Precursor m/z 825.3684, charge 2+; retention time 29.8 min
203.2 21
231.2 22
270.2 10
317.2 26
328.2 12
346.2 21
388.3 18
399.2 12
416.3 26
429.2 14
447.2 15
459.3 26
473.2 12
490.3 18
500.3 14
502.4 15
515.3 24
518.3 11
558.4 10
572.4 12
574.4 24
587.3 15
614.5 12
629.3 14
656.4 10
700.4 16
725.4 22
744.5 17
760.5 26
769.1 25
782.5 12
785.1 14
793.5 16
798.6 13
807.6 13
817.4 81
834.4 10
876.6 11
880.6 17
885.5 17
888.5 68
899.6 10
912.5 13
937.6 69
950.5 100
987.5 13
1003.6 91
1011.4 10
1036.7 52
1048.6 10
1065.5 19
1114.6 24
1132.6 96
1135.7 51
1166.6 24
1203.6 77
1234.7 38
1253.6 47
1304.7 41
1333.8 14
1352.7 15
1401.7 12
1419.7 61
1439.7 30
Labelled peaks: 317.2 -> y3+; 388.3 -> y4+; 459.3 -> y5+; 574.4 -> y6+; 760.5 -> y7+; 817.4 -> y8+; 888.5 -> y9+; 1003.6 -> y10+; 502.4 -> y10++; 1132.6 -> y11+; 1203.6 -> y12+; 1304.7 -> y13+; 1419.7 -> y14+; 231.2 -> b2+; 346.2 -> b3+; 447.2 -> b4+; 518.3 -> b5+; 1401.7 -> y14-H2O+; 328.2 -> b3-H2O+; 429.2 -> b4-H2O+; 500.3 -> b5-H2O+; 629.3 -> b6-H2O+; 203.2 -> a2+; 490.3 -> a5+
Peptide candidates: {"TEDTAEDAGWDAAGIK": "99%"}
Chemical formula: C69H104N18O29 | Error: +0.4 ppm | Share of listed intensity explained: 48% | Bond coverage: 12 of 15 | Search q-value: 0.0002 | Observed mass: 1648.722 Da | Residues whose order the peaks leave open: T1-E2, G14-K16

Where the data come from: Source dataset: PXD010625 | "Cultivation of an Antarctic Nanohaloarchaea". The sample: run type: fraction series; organism: Candidatus Nanohaloarchaeum antarcticus with Halorubrum lacusprofundi (enrichment co-culture); material: cells (whole cell protein extract); extract: SDS-PAGE gel slice, in-gel trypsin digest; fraction: gel slice 52-95 kDa. Proteins were digested with trypsin. What were the spectra measured on? Orbitrap Fusion Lumos. Low-resolution MS/MS; allow 0.5 m/z on fragment masses.